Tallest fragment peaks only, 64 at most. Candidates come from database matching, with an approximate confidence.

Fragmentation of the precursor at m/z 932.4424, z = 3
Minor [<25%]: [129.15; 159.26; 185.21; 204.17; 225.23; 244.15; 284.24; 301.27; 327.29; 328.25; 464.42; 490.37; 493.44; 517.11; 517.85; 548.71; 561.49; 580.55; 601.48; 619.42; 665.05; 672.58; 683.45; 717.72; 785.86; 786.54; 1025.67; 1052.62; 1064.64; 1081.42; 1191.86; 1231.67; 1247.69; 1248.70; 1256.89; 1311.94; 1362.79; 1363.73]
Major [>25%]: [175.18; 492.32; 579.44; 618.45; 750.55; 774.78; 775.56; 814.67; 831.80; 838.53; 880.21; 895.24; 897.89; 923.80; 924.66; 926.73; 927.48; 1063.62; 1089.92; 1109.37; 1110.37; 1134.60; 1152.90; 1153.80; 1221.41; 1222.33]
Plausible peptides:
  IGIAHSPAW(ox)FEAHDLADSQDGASIDR (prob. 0.60)
  IGIAHSP(ox)AWFEAHDLADSQDGASIDR (prob. 0.30)
Observed mass: 2794.305 Da
Fragment annotation under the best match: 175.18 (y(1)), 284.24 (b(3)), 327.29 (a(4)), 464.42 (a(5)), 490.37 (y(4)), 492.32 (b(5)), 493.44 (b(5) isotope), 517.11 (b(14) 3+), 561.49 (y(5)), 579.44 (b(6)), 580.55 (b(6) isotope), 601.48 (y(6)-NH3), 618.45 (y(6)), 619.42 (y(6) isotope), 717.72 (b(13) 2+), 750.55 (y(14) 2+), 774.78 (b(14) 2+), 785.86 (y(15) 2+), 814.67 (y(22) 3+), 831.80 (b(15) 2+), 895.24 (y(25) 3+), 924.66 (b(17) 2+), 926.73 (parent-H2O 3+), 1063.62 (y(10)), 1064.64 (y(10) isotope), 1089.92 (b(20) 2+), 1109.37 (y(20) 2+), 1134.60 (y(11)), 1152.90 (y(21) 2+), 1221.41 (y(22) 2+), 1247.69 (y(12)), 1248.70 (y(12) isotope), 1256.89 (y(23) 2+), 1362.79 (y(13)), 1363.73 (y(13) isotope)

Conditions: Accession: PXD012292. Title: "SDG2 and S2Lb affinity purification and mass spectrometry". The specimen is from Arabidopsis thaliana. Experimental condition: material: seedlings; time: 10 days old. Digestion protease: trypsin. Spectra from Orbitrap Fusion. MS2 resolution: low (0.5 m/z tolerance).